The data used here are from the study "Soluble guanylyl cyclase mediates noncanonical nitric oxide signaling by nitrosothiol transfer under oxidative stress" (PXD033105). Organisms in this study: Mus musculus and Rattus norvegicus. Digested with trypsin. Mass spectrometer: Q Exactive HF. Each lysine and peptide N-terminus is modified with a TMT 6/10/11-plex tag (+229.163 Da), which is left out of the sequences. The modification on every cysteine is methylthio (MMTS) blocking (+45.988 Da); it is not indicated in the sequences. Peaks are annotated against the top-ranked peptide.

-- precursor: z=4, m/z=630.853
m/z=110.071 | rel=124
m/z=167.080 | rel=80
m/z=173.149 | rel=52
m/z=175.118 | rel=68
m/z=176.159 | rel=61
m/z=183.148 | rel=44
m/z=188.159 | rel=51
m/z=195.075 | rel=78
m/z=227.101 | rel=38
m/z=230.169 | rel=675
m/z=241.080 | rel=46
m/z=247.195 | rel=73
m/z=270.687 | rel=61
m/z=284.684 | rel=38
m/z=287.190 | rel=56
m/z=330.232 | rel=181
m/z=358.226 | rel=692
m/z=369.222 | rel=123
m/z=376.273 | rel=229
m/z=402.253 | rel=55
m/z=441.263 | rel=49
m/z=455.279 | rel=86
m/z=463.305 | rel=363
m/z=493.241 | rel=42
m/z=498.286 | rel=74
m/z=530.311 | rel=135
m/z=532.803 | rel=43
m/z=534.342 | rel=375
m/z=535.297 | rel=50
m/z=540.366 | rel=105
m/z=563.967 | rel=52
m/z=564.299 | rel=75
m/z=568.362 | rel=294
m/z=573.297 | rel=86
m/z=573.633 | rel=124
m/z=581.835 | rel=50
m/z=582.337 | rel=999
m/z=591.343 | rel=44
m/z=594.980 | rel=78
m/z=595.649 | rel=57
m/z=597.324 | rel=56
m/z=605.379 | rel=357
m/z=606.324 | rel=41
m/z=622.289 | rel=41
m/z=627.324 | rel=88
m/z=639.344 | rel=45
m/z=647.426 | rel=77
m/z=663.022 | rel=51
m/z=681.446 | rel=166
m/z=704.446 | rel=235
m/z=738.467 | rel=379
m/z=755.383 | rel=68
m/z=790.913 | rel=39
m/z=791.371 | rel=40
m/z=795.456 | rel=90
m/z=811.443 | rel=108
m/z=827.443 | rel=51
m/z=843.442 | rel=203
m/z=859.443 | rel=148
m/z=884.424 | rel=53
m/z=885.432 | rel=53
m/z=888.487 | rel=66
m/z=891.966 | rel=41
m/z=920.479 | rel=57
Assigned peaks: 110.071 -> H immonium | 227.101 -> internal PE | 230.169 -> tag ion | 330.232 -> a1 | 358.226 -> b1 | 376.273 -> y1 | 455.279 -> b2 | 463.305 -> y2 | 534.342 -> y3 | 540.366 -> a3 | 568.362 -> b3 | 573.297 -> b13+++ | 573.633 -> b13+++ iso1 | 594.980 -> y14+++ | 605.379 -> y4 | 606.324 -> b14+++ | 639.344 -> b15+++ | 663.022 -> b16+++ | 681.446 -> b4 | 704.446 -> y5 | 738.467 -> b5 | 790.913 -> b12++ | 811.443 -> y13-CH4SO++ | 843.442 -> y13++ | 859.443 -> b13++ | 891.966 -> y14++ | 920.479 -> y15++
First choice: QPLLGPPESM[Oxidation]REHVVAASK (99%)
Molecular formula: C105[13C]8H188N28[15N]2O32S
Theoretical neutral mass: 2519.3936 Da
Intensity explained: 62%
Bond coverage: 13 of 18
Measured neutral mass: 2519.383 Da
Order not shown by the fragments: P7-E12